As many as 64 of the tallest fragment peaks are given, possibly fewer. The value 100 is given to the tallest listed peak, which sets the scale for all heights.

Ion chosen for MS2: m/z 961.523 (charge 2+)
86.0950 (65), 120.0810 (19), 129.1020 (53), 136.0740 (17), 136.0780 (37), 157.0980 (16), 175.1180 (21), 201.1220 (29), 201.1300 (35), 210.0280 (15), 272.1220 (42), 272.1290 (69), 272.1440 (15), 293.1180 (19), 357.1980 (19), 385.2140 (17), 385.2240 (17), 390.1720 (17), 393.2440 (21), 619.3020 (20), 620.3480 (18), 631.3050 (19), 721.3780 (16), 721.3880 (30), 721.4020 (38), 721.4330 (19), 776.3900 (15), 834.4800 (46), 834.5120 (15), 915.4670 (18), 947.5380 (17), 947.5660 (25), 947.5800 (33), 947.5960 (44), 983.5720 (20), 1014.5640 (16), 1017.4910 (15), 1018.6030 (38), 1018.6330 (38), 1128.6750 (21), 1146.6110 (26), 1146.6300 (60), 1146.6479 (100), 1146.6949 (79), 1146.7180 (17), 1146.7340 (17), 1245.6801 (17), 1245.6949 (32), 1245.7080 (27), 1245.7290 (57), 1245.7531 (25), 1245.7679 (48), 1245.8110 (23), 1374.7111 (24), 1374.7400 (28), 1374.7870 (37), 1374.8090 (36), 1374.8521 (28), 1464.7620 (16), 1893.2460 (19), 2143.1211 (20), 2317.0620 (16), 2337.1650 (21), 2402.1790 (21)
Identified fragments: 175.1180 (y1 +R); 620.3480 (y5); 721.4020 (y6 +T); 834.4800 (y7 +L); 947.5660 (y8 +I); 1018.6030 (y9 +A); 1146.6479 (y10 +Q); 1245.7290 (y11 +V); 1374.7870 (y12 +E); 157.0980 (b2 +GV); 272.1220 (b3 +D); 385.2140 (b4 +I); 776.3900 (b7 +YEV); 129.1020 (a2); 86.0950 (immonium L/I); 120.0810 (immonium F); 136.0740 (immonium Y)
Leading candidate: GVDIYEVQAILTQFVAR - 0.99
Bonds covered: 12 of 16
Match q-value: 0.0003
Precursor neutral mass: 1921.031 Da
Order not fixed by the main ion series: G1-V2, Q13-A16

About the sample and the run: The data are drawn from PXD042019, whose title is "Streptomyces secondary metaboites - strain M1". Source species: Streptomyces globisporus. Experimental condition: strain: M1 (rhizosphere isolate); material: mycelium (intracellular proteins); time: 3 days; extract: tryptic/Lys-C peptides of TCA-precipitated protein. Digest: trypsin. Data were collected on TripleTOF 5600.